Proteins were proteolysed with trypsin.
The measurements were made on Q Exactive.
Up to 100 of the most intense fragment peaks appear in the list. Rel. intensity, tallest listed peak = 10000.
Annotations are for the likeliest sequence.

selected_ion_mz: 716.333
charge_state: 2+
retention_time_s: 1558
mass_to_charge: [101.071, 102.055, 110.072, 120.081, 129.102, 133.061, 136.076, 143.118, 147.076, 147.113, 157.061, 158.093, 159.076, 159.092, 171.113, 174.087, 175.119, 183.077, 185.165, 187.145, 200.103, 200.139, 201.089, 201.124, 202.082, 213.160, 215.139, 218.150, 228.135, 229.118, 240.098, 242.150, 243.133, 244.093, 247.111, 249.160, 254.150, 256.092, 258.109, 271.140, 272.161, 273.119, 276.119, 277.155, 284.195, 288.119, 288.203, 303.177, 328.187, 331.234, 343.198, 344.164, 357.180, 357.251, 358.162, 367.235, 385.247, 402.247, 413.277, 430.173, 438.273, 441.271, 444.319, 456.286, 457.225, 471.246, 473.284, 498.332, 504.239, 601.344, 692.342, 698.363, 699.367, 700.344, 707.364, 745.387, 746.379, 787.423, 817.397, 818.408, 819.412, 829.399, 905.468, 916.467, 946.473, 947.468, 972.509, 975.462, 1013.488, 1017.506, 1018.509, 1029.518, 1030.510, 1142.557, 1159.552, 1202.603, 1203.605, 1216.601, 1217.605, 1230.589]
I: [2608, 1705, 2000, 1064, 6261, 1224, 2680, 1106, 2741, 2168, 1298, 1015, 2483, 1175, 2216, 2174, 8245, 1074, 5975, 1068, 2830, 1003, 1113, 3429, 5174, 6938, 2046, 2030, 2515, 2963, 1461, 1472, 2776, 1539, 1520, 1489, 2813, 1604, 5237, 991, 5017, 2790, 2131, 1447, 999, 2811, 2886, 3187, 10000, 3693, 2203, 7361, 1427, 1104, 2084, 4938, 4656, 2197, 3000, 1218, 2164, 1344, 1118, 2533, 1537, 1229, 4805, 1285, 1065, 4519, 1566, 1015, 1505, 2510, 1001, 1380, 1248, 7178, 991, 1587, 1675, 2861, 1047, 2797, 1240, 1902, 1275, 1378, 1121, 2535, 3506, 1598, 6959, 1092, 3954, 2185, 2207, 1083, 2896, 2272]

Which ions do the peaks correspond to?
101.071: imm(Q), 102.055: imm(E), 158.093: y1-NH3, 159.092: imm(W), 174.087: a2, 175.119: y1, 202.082: b2, 256.092: b3-NH3, 273.119: b3, 288.119: int SAE, 303.177: y2, 402.247: y3, 430.173: int NEW, 473.284: y4, 601.344: y5, 787.423: y6, 916.467: y7, 1013.488: y8-NH3, 1030.510: y8, 1159.552: y9, 1230.589: y10

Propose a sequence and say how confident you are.
1. NSAENEWQAVQR: 99%